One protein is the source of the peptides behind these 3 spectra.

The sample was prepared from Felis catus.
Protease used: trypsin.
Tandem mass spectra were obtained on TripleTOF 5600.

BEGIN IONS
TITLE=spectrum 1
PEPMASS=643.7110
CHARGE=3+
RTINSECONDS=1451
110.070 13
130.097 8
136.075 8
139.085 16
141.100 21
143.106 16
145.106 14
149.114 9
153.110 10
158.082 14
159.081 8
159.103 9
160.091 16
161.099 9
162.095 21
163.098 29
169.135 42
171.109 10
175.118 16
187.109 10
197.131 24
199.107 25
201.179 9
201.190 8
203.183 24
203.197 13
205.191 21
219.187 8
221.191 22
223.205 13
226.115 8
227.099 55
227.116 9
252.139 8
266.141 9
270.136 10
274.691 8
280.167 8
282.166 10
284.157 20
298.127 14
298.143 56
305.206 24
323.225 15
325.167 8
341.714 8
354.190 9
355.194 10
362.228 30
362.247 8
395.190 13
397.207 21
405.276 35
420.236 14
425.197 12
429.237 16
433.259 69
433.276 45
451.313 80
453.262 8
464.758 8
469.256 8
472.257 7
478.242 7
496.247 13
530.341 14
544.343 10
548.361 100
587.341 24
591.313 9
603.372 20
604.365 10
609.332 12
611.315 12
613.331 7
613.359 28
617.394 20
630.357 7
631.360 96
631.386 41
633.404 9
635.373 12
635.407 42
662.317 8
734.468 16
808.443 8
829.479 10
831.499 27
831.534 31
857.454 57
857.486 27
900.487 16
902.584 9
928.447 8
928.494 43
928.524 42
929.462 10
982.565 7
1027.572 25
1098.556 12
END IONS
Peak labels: y2++ = 274.691 | internal-PVS = 284.157 | internal-APVS = 355.194 | b1 = 362.228 | internal-PEAV = 397.207 | a2 = 405.276 | internal-PTPE = 425.197 | b2 = 433.276 | y1 = 451.313 | y2 = 548.361 | a4 = 603.372 | b4-H2O = 613.359 | y3-H2O = 617.394 | b4 = 631.360 | y3 = 635.407 | y4 = 734.468 | y5 = 831.534 | b6 = 857.454 | b7 = 928.494 | b8 = 1027.572
Potential peptides:
* [+304.2054]-GAPTPEAVAPVSPK[+304.2054], probability 99%

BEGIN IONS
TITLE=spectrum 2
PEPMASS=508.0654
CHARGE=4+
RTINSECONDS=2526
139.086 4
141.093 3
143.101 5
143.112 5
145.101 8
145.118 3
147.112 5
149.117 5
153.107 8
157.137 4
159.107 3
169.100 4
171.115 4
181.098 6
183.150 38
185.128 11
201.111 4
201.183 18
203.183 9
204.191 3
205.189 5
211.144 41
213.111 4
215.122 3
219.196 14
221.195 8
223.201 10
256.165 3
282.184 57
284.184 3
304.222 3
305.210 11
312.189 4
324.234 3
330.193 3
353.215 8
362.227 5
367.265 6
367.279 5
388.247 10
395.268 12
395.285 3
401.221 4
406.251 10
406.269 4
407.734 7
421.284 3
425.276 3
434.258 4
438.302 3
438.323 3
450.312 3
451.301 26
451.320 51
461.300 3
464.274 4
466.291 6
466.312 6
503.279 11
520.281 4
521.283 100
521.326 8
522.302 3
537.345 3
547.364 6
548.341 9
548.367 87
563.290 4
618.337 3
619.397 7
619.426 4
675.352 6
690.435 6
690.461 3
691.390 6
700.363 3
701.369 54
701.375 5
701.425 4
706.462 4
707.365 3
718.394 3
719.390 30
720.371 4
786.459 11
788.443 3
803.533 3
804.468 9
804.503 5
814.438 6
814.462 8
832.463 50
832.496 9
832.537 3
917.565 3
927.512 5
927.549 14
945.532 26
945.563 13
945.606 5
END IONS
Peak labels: internal-ALA = 256.165 | intact tag = 305.210 | internal-PTL = 312.189 | internal-LAAP = 353.215 | b1 = 406.251 | internal-PTLI = 425.276 | y1 = 451.320 | b2-H2O = 503.279 | b2 = 521.283 | y2 = 548.367 | b3 = 618.337 | y3 = 619.397 | y4 = 690.435 | a4 = 691.390 | b4-H2O = 701.375 | y11++ = 706.462 | b4 = 719.390 | y5 = 803.533 | a5 = 804.468 | b5-H2O = 814.462 | b5 = 832.463 | b6-H2O = 927.549 | b6 = 945.563
Potential peptides:
* [+304.2054]-TDPTLIPLALAAPK[+304.2054], probability 99%

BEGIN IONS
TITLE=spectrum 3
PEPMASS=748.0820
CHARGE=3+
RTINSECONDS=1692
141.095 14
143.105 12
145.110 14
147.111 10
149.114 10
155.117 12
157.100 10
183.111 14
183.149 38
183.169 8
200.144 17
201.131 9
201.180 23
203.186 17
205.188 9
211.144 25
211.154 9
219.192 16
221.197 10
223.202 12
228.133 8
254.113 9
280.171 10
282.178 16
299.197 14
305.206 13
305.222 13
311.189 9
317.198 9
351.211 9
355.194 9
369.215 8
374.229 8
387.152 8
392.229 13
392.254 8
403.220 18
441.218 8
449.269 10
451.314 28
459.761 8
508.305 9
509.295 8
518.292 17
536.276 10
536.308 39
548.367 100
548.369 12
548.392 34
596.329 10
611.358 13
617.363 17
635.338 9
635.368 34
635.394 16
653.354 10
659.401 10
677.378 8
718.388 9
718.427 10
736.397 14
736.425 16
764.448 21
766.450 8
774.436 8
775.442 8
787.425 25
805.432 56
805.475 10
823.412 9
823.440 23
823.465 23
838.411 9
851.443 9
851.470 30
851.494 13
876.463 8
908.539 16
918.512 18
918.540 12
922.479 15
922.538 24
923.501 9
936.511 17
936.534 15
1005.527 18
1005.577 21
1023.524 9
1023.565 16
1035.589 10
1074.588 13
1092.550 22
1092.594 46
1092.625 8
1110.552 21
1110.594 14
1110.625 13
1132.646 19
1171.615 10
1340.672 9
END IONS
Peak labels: internal-SPIA = 369.215 | b2 = 449.269 | y1 = 451.314 | a3 = 508.305 | y7-H2O++ = 509.295 | b3-H2O = 518.292 | b3 = 536.308 | y2 = 548.369 | b4-H2O = 617.363 | b4 = 635.368 | y3-H2O = 659.401 | b5 = 736.425 | y4 = 764.448 | b6-H2O = 805.432 | b6 = 823.440 | y5 = 851.470 | a7 = 908.539 | b7-H2O = 918.512 | b7 = 936.534 | b8 = 1023.565 | y7 = 1035.589 | b9-H2O = 1092.594 | b9 = 1110.594 | y8 = 1132.646
Potential peptides:
* [+304.2054]-SGSVTSLSSPIASSEPK[+304.2054], probability 99%

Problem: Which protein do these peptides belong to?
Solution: Nascent polypeptide-associated complex subunit alpha, muscle-specific form-like (NUP214, A0ABI7X7G9).

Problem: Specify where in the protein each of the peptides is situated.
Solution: SGSVTSLSSPIASSEPK (219-235), TDPTLIPLALAAPK (616-629), GAPTPEAVAPVSPK (1048-1061).

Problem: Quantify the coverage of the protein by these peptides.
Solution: 45/1382 residues (3%).